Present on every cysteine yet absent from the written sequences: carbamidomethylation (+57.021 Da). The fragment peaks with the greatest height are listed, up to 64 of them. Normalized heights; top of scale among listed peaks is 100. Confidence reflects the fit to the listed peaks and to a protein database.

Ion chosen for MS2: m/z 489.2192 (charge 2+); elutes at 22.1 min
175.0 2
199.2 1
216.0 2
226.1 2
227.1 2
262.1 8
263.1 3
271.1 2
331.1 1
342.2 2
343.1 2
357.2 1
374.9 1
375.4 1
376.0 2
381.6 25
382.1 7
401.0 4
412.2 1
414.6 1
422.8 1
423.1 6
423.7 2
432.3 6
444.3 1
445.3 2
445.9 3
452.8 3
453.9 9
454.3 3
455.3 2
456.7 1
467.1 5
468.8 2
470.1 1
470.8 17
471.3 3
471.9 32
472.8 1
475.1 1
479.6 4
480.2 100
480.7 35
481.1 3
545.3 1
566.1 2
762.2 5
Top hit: GGTPVCCAR
Probability: 90%
Calculated mass: 976.4219 Da
Precursor error: +2.0 ppm
Matched intensity: 43%
Observed mass: 976.424 Da
Order taken from the database: P4-V5, C6-A8
Labelled peaks: 175.0 -> y1 +R | 566.1 -> y4 +CCA | 762.2 -> y6 +PV | 381.6 -> y6++ | 432.3 -> y7++ +T | 480.2 -> precursor-H2O++

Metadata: The specimen is from Arabidopsis thaliana. Cleaved with trypsin. Acquisition details: instrument Orbitrap Fusion, fragmentation CID. Expect fragment mass errors of up to 0.5 m/z.